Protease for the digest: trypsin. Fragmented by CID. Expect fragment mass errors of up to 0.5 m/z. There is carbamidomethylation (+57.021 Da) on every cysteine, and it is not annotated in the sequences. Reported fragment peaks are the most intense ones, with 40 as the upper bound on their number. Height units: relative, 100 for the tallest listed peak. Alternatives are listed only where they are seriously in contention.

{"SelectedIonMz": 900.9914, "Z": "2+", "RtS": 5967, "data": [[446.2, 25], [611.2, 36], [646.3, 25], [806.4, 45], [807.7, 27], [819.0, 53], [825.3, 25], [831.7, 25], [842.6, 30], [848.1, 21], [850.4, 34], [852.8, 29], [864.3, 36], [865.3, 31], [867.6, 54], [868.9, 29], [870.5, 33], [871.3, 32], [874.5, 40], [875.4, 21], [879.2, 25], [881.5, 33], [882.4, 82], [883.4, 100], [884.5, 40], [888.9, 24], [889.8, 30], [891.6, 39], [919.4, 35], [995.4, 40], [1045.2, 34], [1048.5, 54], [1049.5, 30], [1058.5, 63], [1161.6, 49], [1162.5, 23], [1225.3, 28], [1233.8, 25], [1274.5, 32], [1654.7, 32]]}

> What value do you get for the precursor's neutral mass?
Evaluating 2 × (m/z − 1.00728) gives 1799.968 Da.

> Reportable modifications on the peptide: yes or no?
No, nothing to report.

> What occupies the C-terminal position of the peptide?
K = lysine.

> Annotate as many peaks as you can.
y4+ 446.2, y6+ +SL 646.3, y7+ +C 806.4, y8+ +L 919.4, y9+ +E 1048.5, y10+ +L 1161.6, y11+ +I 1274.5, b9+ 882.4, b10+ +L 995.4, b16+ 1654.7, p-H2O++ 891.6, y9+ iso1 1049.5, y10+ iso1 1162.5

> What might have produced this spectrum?
AGVLDAILELCSLGELK
Confidence in the match: high
Also possible: none found

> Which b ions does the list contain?
b9, b10 and b16.

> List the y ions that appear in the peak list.
y4, y6, y7, y8, y9, y10 and y11.

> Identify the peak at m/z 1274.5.
The peak at m/z 1274.5 is the ion y11+, which here means the last 11 residues (ILELCSLGELK), charge 1+.

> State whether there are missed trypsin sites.
Count: 0.